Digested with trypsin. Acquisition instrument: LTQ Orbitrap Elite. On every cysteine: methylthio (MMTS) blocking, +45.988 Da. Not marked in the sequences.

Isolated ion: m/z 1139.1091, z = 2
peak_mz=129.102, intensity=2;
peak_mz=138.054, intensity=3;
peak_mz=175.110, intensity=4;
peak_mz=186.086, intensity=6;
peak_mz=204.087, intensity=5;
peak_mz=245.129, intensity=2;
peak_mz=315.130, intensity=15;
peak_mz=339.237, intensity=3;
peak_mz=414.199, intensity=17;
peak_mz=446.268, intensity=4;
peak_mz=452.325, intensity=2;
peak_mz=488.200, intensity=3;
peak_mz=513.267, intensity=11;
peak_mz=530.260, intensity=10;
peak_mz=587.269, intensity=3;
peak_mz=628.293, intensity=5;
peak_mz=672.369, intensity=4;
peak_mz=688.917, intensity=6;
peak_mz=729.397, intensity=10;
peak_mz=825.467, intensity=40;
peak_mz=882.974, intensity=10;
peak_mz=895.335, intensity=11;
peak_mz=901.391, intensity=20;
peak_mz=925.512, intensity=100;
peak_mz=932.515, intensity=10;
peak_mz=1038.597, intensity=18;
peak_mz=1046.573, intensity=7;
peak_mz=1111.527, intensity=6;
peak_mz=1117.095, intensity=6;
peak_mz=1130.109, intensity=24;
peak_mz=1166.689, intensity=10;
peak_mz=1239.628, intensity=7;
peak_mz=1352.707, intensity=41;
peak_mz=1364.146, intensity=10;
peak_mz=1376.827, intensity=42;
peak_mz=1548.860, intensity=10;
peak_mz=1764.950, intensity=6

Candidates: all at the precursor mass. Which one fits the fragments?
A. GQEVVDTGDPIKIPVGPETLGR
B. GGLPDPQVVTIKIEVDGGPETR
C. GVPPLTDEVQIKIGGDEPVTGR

Option A.

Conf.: firm
Peak labels: 925.512 = y_9; 1376.827 = y_13; 1352.707 = b_13; 825.467 = y_16²⁺; 1130.109 = precursor-H2O²⁺; 901.391 = b_9; 1038.597 = y_10; 414.199 = b_4; 315.130 = b_3; 513.267 = b_5; 882.974 = y_17²⁺; 1166.689 = y_11; 932.515 = y_18²⁺; 1239.628 = b_12; 1046.573 = y_20²⁺; 688.917 = y_13²⁺; 1764.950 = y_17; 1111.527 = b_11; 186.086 = b_2; 628.293 = b_6; 672.369 = y_6; 446.268 = y_4; 339.237 = PIK internal; 452.325 = PIKI internal